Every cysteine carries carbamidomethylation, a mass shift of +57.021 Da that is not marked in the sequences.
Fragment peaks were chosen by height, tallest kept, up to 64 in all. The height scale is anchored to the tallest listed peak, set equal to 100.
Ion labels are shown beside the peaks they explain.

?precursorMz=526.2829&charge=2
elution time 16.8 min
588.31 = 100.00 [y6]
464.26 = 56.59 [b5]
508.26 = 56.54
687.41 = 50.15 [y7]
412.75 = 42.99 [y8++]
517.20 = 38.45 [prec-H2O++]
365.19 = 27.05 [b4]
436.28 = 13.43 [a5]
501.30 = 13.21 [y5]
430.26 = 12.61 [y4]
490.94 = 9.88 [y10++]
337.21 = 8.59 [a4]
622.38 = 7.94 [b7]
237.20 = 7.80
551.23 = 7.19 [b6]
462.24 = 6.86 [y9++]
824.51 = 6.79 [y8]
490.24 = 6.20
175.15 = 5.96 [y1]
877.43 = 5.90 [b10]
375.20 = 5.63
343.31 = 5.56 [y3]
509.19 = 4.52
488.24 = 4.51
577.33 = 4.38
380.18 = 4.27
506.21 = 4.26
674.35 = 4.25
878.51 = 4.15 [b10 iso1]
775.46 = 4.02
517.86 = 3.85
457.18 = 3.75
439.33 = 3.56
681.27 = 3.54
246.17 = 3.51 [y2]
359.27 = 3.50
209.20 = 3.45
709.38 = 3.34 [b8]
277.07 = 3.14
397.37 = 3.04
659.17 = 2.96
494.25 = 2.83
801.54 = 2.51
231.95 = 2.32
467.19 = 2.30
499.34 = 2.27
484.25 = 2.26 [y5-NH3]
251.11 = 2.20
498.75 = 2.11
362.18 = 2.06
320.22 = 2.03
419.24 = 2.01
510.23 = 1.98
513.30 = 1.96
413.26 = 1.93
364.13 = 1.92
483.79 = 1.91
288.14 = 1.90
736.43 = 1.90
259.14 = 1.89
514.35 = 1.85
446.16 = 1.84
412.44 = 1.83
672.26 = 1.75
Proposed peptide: AGVHVSASPAR (prob. 0.99)
Error: -5.5 ppm
Intensity explained: 70%
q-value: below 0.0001
Protein match: Succinate--CoA ligase [ADP-forming] subunit alpha, mitochondrial (AB1Y20_003995, A0AB34J7W1)
Neutral mass: 1050.551 Da

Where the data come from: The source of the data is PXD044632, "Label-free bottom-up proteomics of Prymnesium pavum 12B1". Sample species: Prymnesium parvum. Protease for the digest: trypsin. How were the spectra acquired? On Orbitrap Fusion, using CID. Fragment masses are of low resolution, good to about 0.5 m/z.